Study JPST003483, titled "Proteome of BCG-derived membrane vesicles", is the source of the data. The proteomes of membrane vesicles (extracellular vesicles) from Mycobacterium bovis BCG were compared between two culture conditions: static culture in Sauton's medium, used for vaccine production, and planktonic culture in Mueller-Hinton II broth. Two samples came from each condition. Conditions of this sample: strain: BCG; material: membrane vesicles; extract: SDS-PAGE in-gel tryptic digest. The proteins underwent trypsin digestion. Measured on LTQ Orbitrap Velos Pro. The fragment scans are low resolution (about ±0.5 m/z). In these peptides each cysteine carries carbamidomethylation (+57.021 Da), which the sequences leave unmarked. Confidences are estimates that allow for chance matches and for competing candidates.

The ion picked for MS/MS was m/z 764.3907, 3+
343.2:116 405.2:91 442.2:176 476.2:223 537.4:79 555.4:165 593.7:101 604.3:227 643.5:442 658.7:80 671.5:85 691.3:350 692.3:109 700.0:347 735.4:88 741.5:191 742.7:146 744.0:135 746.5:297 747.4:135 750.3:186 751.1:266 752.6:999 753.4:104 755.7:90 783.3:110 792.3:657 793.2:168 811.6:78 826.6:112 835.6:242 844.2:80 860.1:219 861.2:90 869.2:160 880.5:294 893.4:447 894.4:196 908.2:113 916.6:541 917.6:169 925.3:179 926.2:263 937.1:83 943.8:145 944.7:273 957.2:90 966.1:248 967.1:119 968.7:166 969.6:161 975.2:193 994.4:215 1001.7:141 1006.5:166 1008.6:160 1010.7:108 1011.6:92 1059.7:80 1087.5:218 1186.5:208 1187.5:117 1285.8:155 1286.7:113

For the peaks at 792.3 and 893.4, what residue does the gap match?
Taking the difference yields 101.1, in agreement with threonine (T), residue mass 101.0.

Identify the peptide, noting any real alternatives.
#1 TGLAVLDCAADVVLTTSQAETR, probability 0.99

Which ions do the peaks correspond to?
mz,ion
405.2,y3
476.2,y4
604.3,y5
691.3,y6
792.3,y7
893.4,y8
1006.5,y9
811.6,y15^2
869.2,y16^2
975.2,y18^2
1010.7,y19^2
343.2,b4
442.2,b5
555.4,b6
1087.5,b11
1285.8,b13
643.5,b13^2
700.0,b14^2
1008.6,b20^2
916.6,y17-H2O^2
537.4,b6-H2O
741.5,b15-H2O^2
835.6,b17-H2O^2
692.3,y6+i
793.2,y7+i
894.4,y8+i
1286.7,b13+i

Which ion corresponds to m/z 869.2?
m/z 869.2 is y16^2: the last 16 residues (DCAADVVLTTSQAETR), charge 2+.

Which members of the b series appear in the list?
b4, b5, b6, b11, b13, b14 and b20.

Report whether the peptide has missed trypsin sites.
None present.

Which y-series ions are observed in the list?
y3, y4, y5, y6, y7, y8, y9, y15, y16, y18 and y19.